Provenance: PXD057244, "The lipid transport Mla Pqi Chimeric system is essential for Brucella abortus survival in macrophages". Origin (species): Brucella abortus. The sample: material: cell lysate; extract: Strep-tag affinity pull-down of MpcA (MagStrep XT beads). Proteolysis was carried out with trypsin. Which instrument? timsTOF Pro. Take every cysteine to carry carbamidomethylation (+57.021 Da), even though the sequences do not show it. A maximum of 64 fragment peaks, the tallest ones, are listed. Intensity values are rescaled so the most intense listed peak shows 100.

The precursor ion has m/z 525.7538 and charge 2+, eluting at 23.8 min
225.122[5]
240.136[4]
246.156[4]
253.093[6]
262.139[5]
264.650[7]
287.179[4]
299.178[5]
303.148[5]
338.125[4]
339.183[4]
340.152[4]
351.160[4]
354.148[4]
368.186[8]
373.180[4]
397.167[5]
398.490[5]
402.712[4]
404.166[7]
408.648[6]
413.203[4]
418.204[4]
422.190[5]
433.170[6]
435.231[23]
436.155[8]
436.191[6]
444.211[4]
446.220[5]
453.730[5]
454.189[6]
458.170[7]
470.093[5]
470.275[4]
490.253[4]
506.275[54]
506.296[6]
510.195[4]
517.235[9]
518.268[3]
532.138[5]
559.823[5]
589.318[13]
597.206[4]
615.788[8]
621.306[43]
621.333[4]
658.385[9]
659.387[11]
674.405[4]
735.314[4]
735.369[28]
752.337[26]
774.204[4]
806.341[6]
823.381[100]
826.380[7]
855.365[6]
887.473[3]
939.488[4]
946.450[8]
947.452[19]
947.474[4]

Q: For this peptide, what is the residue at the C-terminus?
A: Arginine, i.e. R.

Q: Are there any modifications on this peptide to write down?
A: No, none.

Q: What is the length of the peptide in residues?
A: 9 residues.

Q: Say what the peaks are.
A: {"435.231": "y_3", "506.275": "y_4", "621.306": "y_5", "752.337": "y_6", "823.381": "y_7", "418.204": "y_3-NH3", "735.314": "y_6-NH3", "806.341": "y_7-NH3", "517.235": "prec-NH3++"}

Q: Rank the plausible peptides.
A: NIAMDAPYR (very strong)

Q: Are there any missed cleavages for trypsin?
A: Zero.